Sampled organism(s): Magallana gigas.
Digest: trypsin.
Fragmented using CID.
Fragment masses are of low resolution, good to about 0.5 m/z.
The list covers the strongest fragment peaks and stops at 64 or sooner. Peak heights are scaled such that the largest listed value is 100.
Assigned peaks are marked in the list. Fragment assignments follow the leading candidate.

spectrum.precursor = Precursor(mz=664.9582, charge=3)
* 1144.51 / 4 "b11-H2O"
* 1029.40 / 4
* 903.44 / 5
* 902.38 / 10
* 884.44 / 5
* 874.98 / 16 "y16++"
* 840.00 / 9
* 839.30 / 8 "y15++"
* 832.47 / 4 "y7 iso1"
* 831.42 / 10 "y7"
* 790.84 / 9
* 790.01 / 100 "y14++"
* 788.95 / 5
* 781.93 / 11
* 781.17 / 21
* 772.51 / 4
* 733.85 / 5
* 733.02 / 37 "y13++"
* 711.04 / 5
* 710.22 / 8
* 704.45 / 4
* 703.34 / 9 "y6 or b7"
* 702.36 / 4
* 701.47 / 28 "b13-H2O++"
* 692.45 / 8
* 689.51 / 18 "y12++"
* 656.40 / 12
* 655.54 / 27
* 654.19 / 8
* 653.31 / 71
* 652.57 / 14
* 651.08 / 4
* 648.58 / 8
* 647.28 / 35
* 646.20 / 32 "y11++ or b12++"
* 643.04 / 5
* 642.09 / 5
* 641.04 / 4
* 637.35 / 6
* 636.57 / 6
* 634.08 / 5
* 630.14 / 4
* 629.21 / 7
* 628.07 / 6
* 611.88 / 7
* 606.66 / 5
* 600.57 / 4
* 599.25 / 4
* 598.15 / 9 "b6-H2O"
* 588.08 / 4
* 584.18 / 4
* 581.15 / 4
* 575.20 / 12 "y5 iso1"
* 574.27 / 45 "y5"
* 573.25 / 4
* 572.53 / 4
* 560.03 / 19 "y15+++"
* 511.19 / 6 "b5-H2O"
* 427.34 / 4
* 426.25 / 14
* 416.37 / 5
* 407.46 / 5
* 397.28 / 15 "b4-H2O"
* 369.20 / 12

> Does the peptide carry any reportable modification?
None.

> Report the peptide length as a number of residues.
Residue count: 18.

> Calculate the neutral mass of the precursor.
A neutral mass of 1991.853 Da follows from (m/z − 1.00728) × 3.

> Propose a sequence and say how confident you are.
EDAVNSSDKTDQEPDQSK
Certainty: 99%

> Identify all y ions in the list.
y5, y7, y12, y13, y14, y15 and y16.